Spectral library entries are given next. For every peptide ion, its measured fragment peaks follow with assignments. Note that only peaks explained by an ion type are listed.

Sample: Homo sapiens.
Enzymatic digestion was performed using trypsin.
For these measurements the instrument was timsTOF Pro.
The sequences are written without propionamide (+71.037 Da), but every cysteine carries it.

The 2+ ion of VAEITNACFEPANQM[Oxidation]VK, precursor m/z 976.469
#1 300.154 (18) (b3)
#2 393.213 (5) (y3)
#3 413.240 (13) (b4)
#4 496.277 (14) (b5-H2O)
#5 514.289 (16) (b5)
#6 521.279 (6) (y4)
#7 610.317 (5) (b6-H2O)
#8 611.299 (7) (b6-NH3)
#9 628.333 (13) (b6)
#10 635.325 (10) (y5)
#11 671.372 (16) (a7)
#12 682.335 (23) (b7-NH3)
#13 699.370 (57) (b7)
#14 706.355 (13) (y6)
#15 719.834 (6) (y12²⁺)
#16 786.385 (13) (y7-NH3)
#17 803.408 (100) (y7)
#18 826.885 (8) (y14²⁺)
#19 891.422 (9) (y15²⁺)
#20 914.454 (5) (y8-H2O)
#21 932.455 (25) (y8)
#22 967.955 (15) (parent-NH3²⁺)
#23 1020.484 (8) (b9)
#24 1079.522 (27) (y9)
#25 1121.538 (5) (a10)
#26 1149.527 (23) (b10)
#27 1253.571 (34) (y10)
#28 1254.565 (34) (y10+i)
#29 1438.631 (12) (y12)
Conf.: 99%

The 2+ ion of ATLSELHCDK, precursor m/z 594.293
#1 262.142 (4) (y2)
#2 268.165 (3) (b3-H2O)
#3 312.115 (6) (HC internal)
#4 355.200 (5) (b4-H2O)
#5 362.185 (2) (ELH-H2O internal)
#6 373.206 (4) (b4)
#7 380.193 (3) (ELH internal)
#8 425.198 (4) (LHC internal)
#9 436.188 (42) (y3)
#10 451.708 (11) (y7²⁺)
#11 467.225 (12) (SELH internal)
#12 484.241 (12) (b5-H2O)
#13 499.243 (3) (y8-H2O²⁺)
#14 508.250 (30) (y8²⁺)
#15 540.227 (4) (LHCD internal)
#16 549.770 (2) (y9-H2O²⁺)
#17 550.266 (6) (y9-NH3²⁺)
#18 555.237 (8) (y4-H2O)
#19 558.774 (18) (y9²⁺)
#20 573.246 (69) (y4)
#21 585.290 (5) (parent-H2O²⁺)
#22 668.318 (4) (y5-H2O)
#23 686.328 (40) (y5)
#24 724.404 (4) (a7)
#25 752.388 (4) (b7)
#26 797.369 (10) (y6-H2O)
#27 815.372 (41) (y6)
#28 884.393 (9) (y7-H2O)
#29 902.404 (100) (y7)
#30 1015.489 (44) (y8)
#31 1041.461 (6) (b9)
#32 1116.530 (3) (y9)
Conf.: 99%

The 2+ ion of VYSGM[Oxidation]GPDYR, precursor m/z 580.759
#1 235.147 (17) (a2)
#2 338.184 (31) (y2)
#3 453.209 (4) (y3)
#4 455.161 (6) (YSGM[Oxidation] internal)
#5 522.218 (3) (y9-H2O²⁺)
#6 531.226 (3) (y9²⁺)
#7 533.234 (5) (y4-NH3)
#8 548.757 (5) (parent-CH4SO²⁺)
#9 550.261 (16) (y4)
#10 554.230 (3) (b5)
#11 590.252 (3) (y5-NH3)
#12 607.284 (61) (y5)
#13 747.341 (24) (y7-CH4SO)
#14 754.318 (19) (y6)
#15 811.342 (35) (y7)
#16 834.374 (68) (y8-CH4SO)
#17 898.373 (100) (y8)
#18 997.440 (13) (y9-CH4SO)
#19 1061.436 (27) (y9)
Conf.: 99%